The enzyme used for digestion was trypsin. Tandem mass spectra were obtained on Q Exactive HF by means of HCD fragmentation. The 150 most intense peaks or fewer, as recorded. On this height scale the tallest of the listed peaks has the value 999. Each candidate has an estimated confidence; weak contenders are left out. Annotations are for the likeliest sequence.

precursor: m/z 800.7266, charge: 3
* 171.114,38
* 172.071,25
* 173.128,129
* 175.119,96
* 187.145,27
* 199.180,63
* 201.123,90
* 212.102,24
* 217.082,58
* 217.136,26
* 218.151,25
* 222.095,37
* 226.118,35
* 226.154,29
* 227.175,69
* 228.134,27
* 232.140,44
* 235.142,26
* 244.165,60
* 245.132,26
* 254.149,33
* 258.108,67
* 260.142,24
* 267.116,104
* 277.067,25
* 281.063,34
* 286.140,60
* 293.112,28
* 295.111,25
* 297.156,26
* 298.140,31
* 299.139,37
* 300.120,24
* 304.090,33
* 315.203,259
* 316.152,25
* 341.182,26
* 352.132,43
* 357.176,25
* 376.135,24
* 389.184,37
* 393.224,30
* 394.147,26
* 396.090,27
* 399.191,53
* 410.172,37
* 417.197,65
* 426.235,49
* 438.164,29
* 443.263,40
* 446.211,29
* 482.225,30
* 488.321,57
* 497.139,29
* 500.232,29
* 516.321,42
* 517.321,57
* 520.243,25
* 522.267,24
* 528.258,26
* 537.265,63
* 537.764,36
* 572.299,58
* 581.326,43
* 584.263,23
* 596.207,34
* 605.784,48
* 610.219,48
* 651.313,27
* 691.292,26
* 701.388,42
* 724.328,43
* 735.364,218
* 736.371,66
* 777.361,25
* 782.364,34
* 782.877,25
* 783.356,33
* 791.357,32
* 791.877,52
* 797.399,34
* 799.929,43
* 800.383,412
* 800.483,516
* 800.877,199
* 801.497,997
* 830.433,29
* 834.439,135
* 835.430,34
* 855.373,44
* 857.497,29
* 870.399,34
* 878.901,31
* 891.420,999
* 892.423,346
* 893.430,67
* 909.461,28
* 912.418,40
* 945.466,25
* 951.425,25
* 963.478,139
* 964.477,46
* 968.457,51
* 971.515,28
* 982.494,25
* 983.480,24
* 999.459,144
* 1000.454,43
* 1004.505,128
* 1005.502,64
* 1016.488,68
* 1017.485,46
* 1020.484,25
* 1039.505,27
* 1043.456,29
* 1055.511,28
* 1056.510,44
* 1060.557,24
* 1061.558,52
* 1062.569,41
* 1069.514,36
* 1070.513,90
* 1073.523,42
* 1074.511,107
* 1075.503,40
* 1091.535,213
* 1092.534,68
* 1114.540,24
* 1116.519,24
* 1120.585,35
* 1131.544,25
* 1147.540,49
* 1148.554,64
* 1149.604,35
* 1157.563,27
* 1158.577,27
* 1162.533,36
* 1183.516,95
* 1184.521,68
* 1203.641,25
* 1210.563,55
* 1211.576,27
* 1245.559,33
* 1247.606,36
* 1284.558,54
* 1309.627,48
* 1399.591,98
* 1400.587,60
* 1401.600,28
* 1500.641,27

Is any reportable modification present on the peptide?
No, none.

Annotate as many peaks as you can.
315.20 [y3] | 735.36 [y6] | 1091.54 [y9] | 963.48 [y8] | 834.44 [y7] | 1074.51 [y9-NH3] | 201.12 [y2-NH3] | 1092.53 [y9 isotope] | 736.37 [y6 isotope] | 537.27 [y9-H2O++] | 572.30 [y5] | 1210.56 [b11] | 968.46 [b8] | 426.24 [y4-NH3] | 605.78 [b11++] | 1309.63 [b12] | 964.48 [y8 isotope] | 855.37 [b7] | 724.33 [b6] | 1073.52 [y9-H2O] | 443.26 [y4] | 389.18 [b3] | 537.76 [y9-H2O++ isotope] | 1247.61 [y11] | 1039.51 [b9] | 1211.58 [b11 isotope] | 297.16 [internal-QPA] | 218.15 [y2] | 951.43 [b8-NH3] | 357.18 [internal-VQE] | 945.47 [y8-H2O] | 520.24 [b9++] | 260.14 [b2]

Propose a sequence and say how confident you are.
MKEYATMLANGVQEVYEQPAK (0.98)